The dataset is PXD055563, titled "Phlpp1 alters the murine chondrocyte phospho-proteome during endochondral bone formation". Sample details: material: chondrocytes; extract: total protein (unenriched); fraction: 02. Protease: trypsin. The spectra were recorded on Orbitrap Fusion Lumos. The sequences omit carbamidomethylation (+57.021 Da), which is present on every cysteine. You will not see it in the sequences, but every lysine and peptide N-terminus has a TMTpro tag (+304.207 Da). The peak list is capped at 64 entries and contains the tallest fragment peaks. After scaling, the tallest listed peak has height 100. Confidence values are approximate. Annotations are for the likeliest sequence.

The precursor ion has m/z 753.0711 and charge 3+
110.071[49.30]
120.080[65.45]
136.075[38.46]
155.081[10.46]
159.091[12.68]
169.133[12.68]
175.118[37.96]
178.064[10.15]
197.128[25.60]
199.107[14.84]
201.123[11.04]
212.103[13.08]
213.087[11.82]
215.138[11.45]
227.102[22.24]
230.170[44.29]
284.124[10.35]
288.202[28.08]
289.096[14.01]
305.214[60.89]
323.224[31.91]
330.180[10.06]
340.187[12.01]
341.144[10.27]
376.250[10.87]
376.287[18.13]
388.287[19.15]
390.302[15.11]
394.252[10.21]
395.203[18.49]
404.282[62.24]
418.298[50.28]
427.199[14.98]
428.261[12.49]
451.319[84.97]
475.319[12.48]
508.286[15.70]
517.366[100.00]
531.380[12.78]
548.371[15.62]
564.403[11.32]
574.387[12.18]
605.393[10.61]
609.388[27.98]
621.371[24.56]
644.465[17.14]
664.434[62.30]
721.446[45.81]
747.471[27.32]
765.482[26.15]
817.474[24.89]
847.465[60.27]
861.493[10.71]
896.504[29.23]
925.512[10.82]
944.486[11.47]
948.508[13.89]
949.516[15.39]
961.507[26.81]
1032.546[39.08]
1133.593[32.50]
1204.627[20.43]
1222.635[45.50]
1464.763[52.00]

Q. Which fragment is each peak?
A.
| m/z | ion |
|---|---|
| 175.118 | y1 +R |
| 395.203 | y3 +GY |
| 508.286 | y4 +L |
| 621.371 | y5 +I |
| 847.465 | y7 +PE |
| 961.507 | y8 +N |
| 1032.546 | y9 +A |
| 1133.593 | y10 +T |
| 1204.627 | y11 +A |
| 404.282 | b1 +V |
| 517.366 | b2 +I |
| 664.434 | b3 +F |
| 765.482 | b4 +T |
| 925.512 | b5 +C |
| 944.486 | y8-NH3 |
| 747.471 | b4-H2O |
| 376.287 | a1 |
| 199.107 | internal PE-CO |
| 212.103 | internal NP |
| 227.102 | internal PE |
| 289.096 | internal CQ |
| 340.187 | internal PEI |
| 341.144 | internal NPE |
| 120.080 | imm. F |
| 136.075 | imm. Y |
| 305.214 | tag ion |

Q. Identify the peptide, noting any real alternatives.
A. VIFTCQATANPEILGYR
ID confidence: confident

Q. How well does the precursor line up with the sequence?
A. The theoretical value, m/z 753.0705, yields a relative error of +0.8 ppm.